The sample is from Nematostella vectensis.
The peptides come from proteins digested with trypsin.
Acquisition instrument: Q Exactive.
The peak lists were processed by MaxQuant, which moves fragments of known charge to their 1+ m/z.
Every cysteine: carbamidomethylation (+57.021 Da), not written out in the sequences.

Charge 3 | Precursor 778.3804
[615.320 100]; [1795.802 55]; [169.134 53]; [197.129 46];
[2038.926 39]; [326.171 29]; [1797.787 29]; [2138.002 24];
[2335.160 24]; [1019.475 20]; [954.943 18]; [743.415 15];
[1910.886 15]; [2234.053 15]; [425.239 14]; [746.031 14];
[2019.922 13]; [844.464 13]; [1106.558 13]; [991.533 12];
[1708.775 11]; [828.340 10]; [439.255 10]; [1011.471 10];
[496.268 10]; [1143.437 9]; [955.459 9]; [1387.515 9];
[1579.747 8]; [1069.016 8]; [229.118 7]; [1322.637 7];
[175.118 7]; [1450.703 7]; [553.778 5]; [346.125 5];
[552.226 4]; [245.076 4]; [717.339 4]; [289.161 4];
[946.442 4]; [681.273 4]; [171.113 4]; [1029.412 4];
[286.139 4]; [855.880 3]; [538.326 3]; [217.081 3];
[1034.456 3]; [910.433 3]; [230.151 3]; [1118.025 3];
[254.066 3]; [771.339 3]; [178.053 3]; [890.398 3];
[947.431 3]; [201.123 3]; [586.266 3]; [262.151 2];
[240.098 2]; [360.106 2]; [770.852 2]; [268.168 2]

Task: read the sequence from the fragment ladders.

A precursor at m/z 778.3804 with charge 3+ means a neutral mass of 2332.119 Da.

y series read C-terminus first; origin at water plus a proton (19.018):
y1 175.118: +156.100 = R
y2 262.151: +87.033 = S
y? 615.320: +353.169 = residues left unassigned
y? 743.415: +128.095 = K
y? 844.464: +101.049 = T
y? 991.533: +147.069 = F
y? 1106.558: +115.025 = D
y? 1322.637: +216.079 = a gap, perhaps D + T, or E + S
y? 1450.703: +128.066 = Q
y? 1579.747: +129.044 = E
y? 1708.775: +129.028 = E
y? 1795.802: +87.027 = S
y? 2234.053: +438.251 = residues left unassigned
From the last y ion up to MH+: 99.07 = V

b fragments, read from the N-terminus, starting with one proton (1.007):
b2 197.129: +196.122 = a gap, perhaps P + V
b4 425.239: +228.110 = a gap, perhaps D + L/I, or E + V, or M + P
b5 538.326: +113.087 = L/I

Across the two ladders, b 197.129 to the complement of y 2234.053: 97.05 = P

These steps get as far as VP(228.110 Da)LSEEQ(216.079 Da)DFTK(353.169 Da)SR, leaving the gaps open. Leu and Ile weigh the same, so both are written L.

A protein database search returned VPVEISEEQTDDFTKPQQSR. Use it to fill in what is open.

228.110 Da is VE, whose residues add up to 228.111.
216.079 Da is TD, whose residues add up to 216.075.
353.169 Da is PQQ, whose residues add up to 353.170.
Total: 2332.118 Da calculated, 2332.119 Da from the precursor.

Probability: 0.99
Ions assigned: y1 175.118, y2 262.151, y5 615.320, y6 743.415, y7 844.464, y8 991.533, y8^2 496.268, y9 1106.558, y9^2 553.778, y11 1322.637, y12 1450.703, y13 1579.747, y14 1708.775, y15 1795.802, y16^2 954.943, y17^2 1019.475, y18^2 1069.016, y19 2234.053, b2 197.129, b4 425.239, b5 538.326, y12-NH3^2 717.339, y16-NH3^2 946.442, y17-H2O 2019.922, a2 169.134, IS internal 201.123, SE internal 217.081, VE internal 229.118, TK internal 230.151, PVE internal 326.171, SEE internal 346.125, PVEI internal 439.255